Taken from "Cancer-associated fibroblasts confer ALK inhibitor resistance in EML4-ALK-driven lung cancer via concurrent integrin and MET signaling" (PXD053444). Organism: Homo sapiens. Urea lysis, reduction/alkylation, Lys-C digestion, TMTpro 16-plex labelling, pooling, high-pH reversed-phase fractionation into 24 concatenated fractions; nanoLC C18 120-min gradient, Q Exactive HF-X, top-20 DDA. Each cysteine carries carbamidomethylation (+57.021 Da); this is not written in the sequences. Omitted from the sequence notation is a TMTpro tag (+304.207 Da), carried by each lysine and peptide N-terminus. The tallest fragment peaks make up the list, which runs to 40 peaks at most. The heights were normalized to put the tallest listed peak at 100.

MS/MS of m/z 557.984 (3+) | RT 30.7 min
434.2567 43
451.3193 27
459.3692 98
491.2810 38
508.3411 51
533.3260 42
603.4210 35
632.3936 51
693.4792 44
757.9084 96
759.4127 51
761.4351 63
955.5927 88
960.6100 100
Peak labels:
- 451.3193: y1 +K
- 508.3411: y2 +G
- 434.2567: b1 +E
- 533.3260: b2 +V
- 632.3936: b3 +V
- 761.4351: b4 +E
Match: EVVESCRGK
Chance of being right: 0.99
Molecular formula: C58[13C]14H124N16[15N]4O22S
Monoisotopic mass: 1670.9271 Da
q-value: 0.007
Observed mass: 1670.930 Da
Residues the ladder does not order: S5-R7